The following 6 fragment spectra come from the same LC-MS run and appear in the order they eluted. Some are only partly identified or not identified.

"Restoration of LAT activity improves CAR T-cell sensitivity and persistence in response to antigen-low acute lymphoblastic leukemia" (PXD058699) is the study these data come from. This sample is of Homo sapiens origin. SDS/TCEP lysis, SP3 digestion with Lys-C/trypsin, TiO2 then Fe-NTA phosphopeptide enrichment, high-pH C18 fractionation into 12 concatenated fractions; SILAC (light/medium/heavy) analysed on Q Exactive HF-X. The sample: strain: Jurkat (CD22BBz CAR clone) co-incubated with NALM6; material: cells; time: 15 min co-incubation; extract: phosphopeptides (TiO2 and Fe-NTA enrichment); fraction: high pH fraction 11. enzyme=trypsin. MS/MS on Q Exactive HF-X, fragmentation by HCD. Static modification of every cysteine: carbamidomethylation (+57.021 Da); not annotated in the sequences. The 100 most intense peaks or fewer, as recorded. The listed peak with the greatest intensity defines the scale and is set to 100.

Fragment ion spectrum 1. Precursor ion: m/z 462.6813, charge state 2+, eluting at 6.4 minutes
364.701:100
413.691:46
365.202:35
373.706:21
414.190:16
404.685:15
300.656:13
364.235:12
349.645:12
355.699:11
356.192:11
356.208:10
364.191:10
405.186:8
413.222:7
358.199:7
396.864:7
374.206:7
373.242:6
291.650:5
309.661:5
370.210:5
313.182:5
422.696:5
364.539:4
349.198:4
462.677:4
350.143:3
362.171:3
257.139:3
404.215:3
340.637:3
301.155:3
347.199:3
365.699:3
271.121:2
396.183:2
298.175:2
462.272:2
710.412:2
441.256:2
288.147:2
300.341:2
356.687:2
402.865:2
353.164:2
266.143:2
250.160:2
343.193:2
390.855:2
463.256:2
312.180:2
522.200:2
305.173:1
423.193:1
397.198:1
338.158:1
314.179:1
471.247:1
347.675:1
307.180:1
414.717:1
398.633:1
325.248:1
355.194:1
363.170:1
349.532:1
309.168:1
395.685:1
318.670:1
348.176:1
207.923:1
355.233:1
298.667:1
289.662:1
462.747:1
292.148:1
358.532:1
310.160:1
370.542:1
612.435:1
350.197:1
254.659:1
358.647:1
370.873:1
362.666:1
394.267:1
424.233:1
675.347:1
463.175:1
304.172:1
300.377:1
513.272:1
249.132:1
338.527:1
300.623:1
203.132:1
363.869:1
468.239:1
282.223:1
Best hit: none found

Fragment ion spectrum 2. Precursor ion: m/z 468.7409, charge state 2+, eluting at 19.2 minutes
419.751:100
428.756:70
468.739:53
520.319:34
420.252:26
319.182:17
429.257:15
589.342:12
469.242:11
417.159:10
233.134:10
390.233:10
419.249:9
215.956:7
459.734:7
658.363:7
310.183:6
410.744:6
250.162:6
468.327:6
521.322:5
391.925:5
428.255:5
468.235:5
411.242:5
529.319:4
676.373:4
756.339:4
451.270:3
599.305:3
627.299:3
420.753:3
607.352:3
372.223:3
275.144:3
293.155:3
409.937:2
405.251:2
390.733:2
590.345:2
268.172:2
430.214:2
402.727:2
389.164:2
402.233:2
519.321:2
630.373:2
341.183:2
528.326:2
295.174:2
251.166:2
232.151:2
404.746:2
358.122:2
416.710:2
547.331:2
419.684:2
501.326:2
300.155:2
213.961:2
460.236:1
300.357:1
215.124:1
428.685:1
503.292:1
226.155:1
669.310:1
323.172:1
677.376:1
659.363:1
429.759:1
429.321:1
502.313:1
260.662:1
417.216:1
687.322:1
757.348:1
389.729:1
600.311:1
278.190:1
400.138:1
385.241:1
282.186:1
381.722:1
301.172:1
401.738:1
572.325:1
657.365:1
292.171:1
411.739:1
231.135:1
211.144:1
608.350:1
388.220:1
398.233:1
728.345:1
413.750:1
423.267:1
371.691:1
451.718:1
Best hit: SR(+6.02)S(+79.97)PIER(+6.02)
Assignment confidence: good, 95%
Cleavages seen: 5 of 6
Matched peaks: p-H3PO4²⁺ 419.751, p²⁺ 468.739, y4 520.319, p-H3PO4²⁺ iso1 420.252, b3-H3PO4 319.182, y5-H3PO4 589.342, p²⁺ iso1 469.242, b3 417.159, b2-NH3 233.134, p-H2O²⁺ 459.734, b6-H3PO4 658.363, y2 310.183, b2 250.162, y4 iso1 521.322, b5-H3PO4 529.319, b6 756.339, a5 599.305, b5 627.299, p-H3PO4²⁺ iso2 420.753, y2-NH3 293.155, y3-H2O 405.251, y5-H3PO4 iso1 590.345, a3 389.164, y5-H3PO4²⁺ 295.174, b2 iso1 251.166, b2-H2O 232.151, y6-NH3²⁺ 416.710, p-H2O²⁺ iso1 460.236, y4-NH3 503.292, y5-H2O 669.310, b6-H3PO4 iso1 659.363, y4-H2O 502.313, y4²⁺ 260.662, y5 687.322, b6 iso1 757.348, a5 iso1 600.311, b3-NH3 400.138, y2-H2O 292.171, internal PI 211.144, a6 728.345, y3 423.267

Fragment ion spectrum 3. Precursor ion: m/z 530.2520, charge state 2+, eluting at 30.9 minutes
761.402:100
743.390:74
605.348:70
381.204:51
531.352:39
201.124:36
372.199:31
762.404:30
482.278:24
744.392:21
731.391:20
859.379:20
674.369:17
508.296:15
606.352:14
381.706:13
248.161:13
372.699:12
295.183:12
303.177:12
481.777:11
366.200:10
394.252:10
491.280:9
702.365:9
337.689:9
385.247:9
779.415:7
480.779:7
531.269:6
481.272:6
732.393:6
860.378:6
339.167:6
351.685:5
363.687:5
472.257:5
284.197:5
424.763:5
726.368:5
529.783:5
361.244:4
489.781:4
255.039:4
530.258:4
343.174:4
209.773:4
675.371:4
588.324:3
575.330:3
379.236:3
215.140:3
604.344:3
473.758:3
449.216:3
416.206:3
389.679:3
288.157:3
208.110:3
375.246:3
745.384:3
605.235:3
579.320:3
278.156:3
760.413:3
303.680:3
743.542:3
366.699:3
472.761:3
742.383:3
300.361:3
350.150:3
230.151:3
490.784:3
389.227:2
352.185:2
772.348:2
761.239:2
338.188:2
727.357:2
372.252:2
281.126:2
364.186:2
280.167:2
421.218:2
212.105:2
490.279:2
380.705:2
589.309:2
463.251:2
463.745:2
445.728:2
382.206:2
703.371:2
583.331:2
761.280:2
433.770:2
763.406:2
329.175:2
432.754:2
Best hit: SISS(+79.97)PNVNR(+6.02)
Assignment confidence: firm, 99%
Cleavages seen: 6 of 8
Matched peaks: y7-H3PO4 761.402, y5 605.348, y7-H3PO4²⁺ 381.204, b2 201.124, y7-H3PO4 iso1 762.404, y7 859.379, y6-H3PO4 674.369, y4 508.296, y5 iso1 606.352, y7-H3PO4²⁺ iso1 381.706, y2 295.183, y5²⁺ 303.177, y3 394.252, y6-H3PO4²⁺ 337.689, y7 iso1 860.378, internal SS(+79.97) 255.039, y6-H3PO4 iso1 675.371, y5-NH3 588.324, b3 288.157, y2-NH3 278.156, y5²⁺ iso1 303.680, y6 772.348, y6-H3PO4²⁺ iso1 338.188, internal PN 212.105, y7-H3PO4²⁺ iso2 382.206, y7-H3PO4 iso2 763.406

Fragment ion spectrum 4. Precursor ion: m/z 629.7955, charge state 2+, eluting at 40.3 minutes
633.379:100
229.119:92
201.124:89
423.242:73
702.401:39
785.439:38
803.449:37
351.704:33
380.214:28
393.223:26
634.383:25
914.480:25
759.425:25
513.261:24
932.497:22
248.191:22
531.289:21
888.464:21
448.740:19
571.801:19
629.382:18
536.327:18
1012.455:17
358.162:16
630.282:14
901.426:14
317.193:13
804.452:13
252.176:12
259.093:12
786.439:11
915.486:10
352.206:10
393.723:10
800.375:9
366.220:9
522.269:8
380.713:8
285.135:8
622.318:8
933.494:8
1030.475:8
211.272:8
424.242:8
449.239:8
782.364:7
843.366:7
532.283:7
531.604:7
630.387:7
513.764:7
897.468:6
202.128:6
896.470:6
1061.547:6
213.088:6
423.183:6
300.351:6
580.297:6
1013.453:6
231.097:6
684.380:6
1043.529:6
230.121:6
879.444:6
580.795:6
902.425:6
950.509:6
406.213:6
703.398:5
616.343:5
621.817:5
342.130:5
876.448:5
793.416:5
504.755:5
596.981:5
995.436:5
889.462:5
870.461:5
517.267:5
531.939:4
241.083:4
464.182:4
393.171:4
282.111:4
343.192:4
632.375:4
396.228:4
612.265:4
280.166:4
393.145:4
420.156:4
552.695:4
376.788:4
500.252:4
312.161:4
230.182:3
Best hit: VEETS(+79.97)PLGNAR(+6.02)
Assignment confidence: firm, 99%
Cleavages seen: 8 of 10
Matched peaks: y6 633.379, b2 229.119, a2 201.124, y4 423.242, y7-H3PO4 702.401, y8-H3PO4 803.449, y7-H3PO4²⁺ 351.704, y6 iso1 634.383, y9-H3PO4 932.497, y5 536.327, y9-H2O 1012.455, b3 358.162, y8 901.426, y6²⁺ 317.193, y8-H3PO4 iso1 804.452, y2 252.176, internal EE 259.093, y7-H3PO4²⁺ iso1 352.206, y7 800.375, y3 366.220, y9-H3PO4 iso1 933.494, y9 1030.475, y4 iso1 424.242, y7-H2O 782.364, a2 iso1 202.128, internal ET-H2O 213.088, y9-H2O iso1 1013.453, internal ET 231.097, b2 iso1 230.121, y8 iso1 902.425, y4-NH3 406.213, internal EE-H2O 241.083

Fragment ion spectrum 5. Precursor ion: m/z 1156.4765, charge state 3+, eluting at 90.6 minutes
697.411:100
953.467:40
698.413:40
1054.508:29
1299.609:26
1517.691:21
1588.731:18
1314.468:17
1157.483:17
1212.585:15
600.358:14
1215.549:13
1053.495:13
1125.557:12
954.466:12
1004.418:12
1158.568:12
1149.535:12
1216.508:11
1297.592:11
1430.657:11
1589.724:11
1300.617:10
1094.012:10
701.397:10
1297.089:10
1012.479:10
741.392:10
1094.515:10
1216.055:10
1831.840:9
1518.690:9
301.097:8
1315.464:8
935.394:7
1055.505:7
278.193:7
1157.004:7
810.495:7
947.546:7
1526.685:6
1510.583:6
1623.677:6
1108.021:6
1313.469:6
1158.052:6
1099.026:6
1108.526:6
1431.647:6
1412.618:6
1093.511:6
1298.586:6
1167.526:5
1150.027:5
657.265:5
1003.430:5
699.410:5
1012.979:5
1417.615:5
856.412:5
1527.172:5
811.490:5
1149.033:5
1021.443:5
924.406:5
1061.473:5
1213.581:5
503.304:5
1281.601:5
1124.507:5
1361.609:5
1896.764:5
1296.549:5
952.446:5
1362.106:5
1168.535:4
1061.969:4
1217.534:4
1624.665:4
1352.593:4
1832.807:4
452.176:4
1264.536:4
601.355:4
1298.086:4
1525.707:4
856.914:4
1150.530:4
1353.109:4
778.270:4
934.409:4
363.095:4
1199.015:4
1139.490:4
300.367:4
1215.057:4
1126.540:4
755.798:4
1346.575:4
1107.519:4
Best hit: GTCSDQEYDQYS(+79.97)LEDEEEFDHLPPPQPR(+6.02)
Assignment confidence: good, 90%
Cleavages seen: 7 of 27
Matched peaks: y6 697.411, y6 iso1 698.413, y5 600.358, y18-H3PO4²⁺ iso1 1094.012, y18-H3PO4²⁺ iso2 1094.515, b3-H2O 301.097, y2 278.193, y7 810.495, y18-H3PO4²⁺ 1093.511, y14²⁺ 856.412, y4 503.304, y14²⁺ iso1 856.914, b7 778.270, y20-H3PO4²⁺ 1215.057

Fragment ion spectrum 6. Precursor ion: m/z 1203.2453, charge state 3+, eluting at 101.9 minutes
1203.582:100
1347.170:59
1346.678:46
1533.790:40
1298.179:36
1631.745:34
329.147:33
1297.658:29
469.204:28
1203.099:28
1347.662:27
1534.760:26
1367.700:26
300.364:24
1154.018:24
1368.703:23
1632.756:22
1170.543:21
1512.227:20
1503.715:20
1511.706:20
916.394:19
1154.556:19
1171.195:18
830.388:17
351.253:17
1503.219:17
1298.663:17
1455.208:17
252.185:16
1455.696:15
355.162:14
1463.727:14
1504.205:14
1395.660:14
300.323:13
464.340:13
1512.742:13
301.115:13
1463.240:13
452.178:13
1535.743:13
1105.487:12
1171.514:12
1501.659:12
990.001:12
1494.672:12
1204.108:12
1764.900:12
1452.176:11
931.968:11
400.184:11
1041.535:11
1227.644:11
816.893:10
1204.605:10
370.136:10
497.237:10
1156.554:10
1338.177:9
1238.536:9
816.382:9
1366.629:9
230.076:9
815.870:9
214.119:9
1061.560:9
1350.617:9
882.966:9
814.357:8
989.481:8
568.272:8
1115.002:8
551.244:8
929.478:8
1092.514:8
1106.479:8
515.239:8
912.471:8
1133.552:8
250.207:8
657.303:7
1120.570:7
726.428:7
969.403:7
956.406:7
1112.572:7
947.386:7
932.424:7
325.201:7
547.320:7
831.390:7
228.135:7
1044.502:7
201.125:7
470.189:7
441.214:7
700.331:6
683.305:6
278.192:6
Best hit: VNDASVNTDPATSASTVDVK(+4.03)PS(+79.97)PSAAEADFDIVTK(+4.03)
Assignment confidence: good, 90%
Also possible: VNDASVNTDPATSASTVDVK(+4.03)PSPS(+79.97)AAEADFDIVTK(+4.03) [speculative, 5%]
The doubt is over which residue is modified.
Cleavages seen: 16 of 34
Matched peaks under the best match: y26²⁺ iso1 1347.170, y26²⁺ 1346.678, y15-H3PO4 1533.790, y15 1631.745, b3 329.147, y26-H3PO4²⁺ 1297.658, b5-H2O 469.204, y26²⁺ iso2 1347.662, y13 1367.700, y13 iso1 1368.703, y15 iso1 1632.756, y29-NH3²⁺ iso1 1503.715, y29²⁺ 1511.706, b9 916.394, y3 351.253, y29-NH3²⁺ 1503.219, y2 252.185, y29-NH3²⁺ iso2 1504.205, y27-NH3²⁺ 1395.660, y4 464.340, internal NDA 301.115, y17²⁺ 931.968, b4 400.184, y9 1041.535, y26-NH3²⁺ 1338.177, y15²⁺ 816.382, b2 214.119, y17-H3PO4²⁺ 882.966, y18²⁺ 989.481, b6-H2O 568.272, b23-H3PO4²⁺ 1120.570, y6 726.428, y10 1112.572, b5-NH3 470.189, b7 700.331, b7-NH3 683.305